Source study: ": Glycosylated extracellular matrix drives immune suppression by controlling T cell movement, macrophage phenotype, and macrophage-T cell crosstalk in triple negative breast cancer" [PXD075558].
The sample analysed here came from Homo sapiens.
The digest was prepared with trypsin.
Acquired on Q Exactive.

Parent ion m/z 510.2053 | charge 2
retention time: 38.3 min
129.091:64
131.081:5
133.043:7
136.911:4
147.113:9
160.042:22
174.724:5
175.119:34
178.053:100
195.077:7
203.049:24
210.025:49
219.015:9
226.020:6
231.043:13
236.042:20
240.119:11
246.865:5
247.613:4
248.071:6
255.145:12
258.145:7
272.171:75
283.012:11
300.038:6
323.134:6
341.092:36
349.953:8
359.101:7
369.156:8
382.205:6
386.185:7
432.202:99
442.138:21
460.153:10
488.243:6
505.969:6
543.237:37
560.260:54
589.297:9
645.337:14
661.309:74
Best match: C[Pyro-carbamidomethyl]SQTQC[Carbamidomethyl]PR [likely, 75%]
Matched peaks:
mz,ion
175.119,y_1
272.171,y_2
432.202,y_3
560.260,y_4
661.309,y_5
231.043,b_2
359.101,b_3
460.153,b_4
255.145,y_2-NH3
543.237,y_4-NH3
386.185,y_6-H2O^2
341.092,b_3-H2O
442.138,b_4-H2O
203.049,a_2
133.043,imm. C(cam)